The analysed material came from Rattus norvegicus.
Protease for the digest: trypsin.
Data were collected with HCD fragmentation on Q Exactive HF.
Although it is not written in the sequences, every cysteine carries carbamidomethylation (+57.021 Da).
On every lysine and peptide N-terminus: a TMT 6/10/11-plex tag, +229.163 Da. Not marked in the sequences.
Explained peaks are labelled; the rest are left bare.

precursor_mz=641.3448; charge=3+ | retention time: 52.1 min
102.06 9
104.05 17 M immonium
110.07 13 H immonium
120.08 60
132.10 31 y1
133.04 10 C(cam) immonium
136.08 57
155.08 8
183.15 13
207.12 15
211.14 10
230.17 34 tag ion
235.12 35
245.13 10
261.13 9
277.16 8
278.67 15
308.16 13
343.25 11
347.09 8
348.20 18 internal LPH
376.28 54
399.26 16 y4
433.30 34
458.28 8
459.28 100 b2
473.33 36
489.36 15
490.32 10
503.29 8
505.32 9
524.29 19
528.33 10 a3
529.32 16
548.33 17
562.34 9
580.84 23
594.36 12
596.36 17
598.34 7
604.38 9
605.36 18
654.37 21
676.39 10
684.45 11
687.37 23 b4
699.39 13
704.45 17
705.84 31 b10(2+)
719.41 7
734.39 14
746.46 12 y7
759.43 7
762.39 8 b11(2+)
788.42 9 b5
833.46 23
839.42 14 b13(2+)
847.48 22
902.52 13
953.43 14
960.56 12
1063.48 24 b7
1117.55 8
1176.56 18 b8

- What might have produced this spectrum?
  TQPMTCDLPHLPGLL - 99%

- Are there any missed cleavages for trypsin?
  The peptide contains none.

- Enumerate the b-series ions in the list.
  b2, b4, b5, b7, b8, b10, b11 and b13.